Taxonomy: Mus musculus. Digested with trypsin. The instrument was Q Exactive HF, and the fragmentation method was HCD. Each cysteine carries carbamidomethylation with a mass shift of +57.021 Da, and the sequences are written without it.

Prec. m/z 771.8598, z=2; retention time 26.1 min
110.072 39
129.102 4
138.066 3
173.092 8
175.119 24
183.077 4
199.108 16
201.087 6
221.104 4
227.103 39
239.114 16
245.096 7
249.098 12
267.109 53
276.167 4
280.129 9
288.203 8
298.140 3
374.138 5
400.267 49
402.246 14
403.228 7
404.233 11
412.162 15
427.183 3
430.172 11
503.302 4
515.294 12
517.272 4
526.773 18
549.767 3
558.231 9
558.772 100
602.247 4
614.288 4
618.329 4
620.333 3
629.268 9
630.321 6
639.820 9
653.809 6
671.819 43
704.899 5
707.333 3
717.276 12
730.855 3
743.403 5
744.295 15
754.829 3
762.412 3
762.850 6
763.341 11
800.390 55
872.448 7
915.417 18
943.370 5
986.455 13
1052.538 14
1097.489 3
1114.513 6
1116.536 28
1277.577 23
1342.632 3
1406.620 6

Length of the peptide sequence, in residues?
It has 13 residues.

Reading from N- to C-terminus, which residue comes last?
That is arginine (R).

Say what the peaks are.
a2 = 173.092 | y1 = 175.119 | b2-H2O = 183.077 | b2 = 201.087 | b3-H2O = 280.129 | b3 = 298.140 | EPM[Oxidation] internal = 374.138 | y3 = 400.267 | b4 = 427.183 | y4 = 515.294 | y9-CH4SO^2 = 526.773 | y9-H2O^2 = 549.767 | y9^2 = 558.772 | PM[Oxidation]ELD internal = 602.247 | y10-H2O^2 = 614.288 | y5 = 630.321 | y11-CH4SO^2 = 639.820 | y11^2 = 671.819 | y12^2 = 707.333 | PM[Oxidation]ELDD internal = 717.276 | y6 = 743.403 | precursor-H2O^2 = 762.850 | precursor-NH3^2 = 763.341 | y7 = 872.448 | y9-CH4SO = 1052.538 | y9 = 1116.536 | y11 = 1342.632

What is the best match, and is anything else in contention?
EAPEPM[Oxidation]ELDDPKR
Confidence in the match: confident, 99%
Lower-ranked matches: nothing close

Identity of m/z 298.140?
You are looking at b3 at m/z 298.140, which corresponds to the first 3 residues (EAP), charge 1+.

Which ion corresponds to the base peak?
Identity of m/z 558.772: y9^2 - the last 9 residues (PMELDDPKR), charge 2+.

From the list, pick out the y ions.
y1, y3, y4, y5, y6, y7, y9, y11 and y12.